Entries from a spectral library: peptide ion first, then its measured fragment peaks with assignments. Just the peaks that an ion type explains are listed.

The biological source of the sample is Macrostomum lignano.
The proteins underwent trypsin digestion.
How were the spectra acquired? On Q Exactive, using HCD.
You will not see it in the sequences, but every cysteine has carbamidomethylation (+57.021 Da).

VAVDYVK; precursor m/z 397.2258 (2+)
(129.102 32) y1-H2O
(130.086 20) y1-NH3
(136.076 67) Imm-Y
(143.118 100) a2
(147.113 38) y1
(171.113 52) b2
(215.102 8) internal-VD
(228.170 5) y2-H2O
(235.144 11) internal-YV-CO
(246.181 36) y2
(251.102 14) internal-DY-CO
(263.139 5) internal-YV
(279.097 18) internal-DY
(286.139 35) internal-AVD
(367.197 4) b4-H2O
(378.165 42) internal-VDY
(409.244 26) y3
(449.203 22) internal-AVDY
(520.276 4) a5
(524.271 25) y4
(548.271 4) b5
(623.339 36) y5
(694.376 48) y6
Match confidence: secure, 99%

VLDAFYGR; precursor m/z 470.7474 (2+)
(120.081 52) Imm-F
(136.076 45) Imm-Y
(158.092 13) y1-NH3
(175.119 44) y1
(185.165 100) a2
(201.123 20) internal-LD-CO
(213.159 23) b2
(229.118 20) internal-LD
(334.139 12) internal-DAF
(378.177 14) y3-NH3
(395.203 13) y3
(542.272 20) y4
(613.308 52) y5
(728.335 94) y6
(841.419 21) y7
Match confidence: secure, 99%

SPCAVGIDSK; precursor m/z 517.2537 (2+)
(129.102 100) y1-H2O
(130.086 28) y1-NH3
(133.043 55) Imm-C(cam)
(147.113 35) y1
(157.097 53) a2
(185.092 22) b2
(216.134 7) y2-H2O
(228.134 7) internal-AVG
(234.145 72) y2
(329.127 15) internal-PCA
(331.143 12) internal-CAV
(345.122 19) b3
(349.172 28) y3
(416.160 16) b4
(473.736 13) y9++
(519.278 34) y5
(618.346 31) y6
(689.383 30) y7
(849.410 25) y8
Match confidence: secure, 99%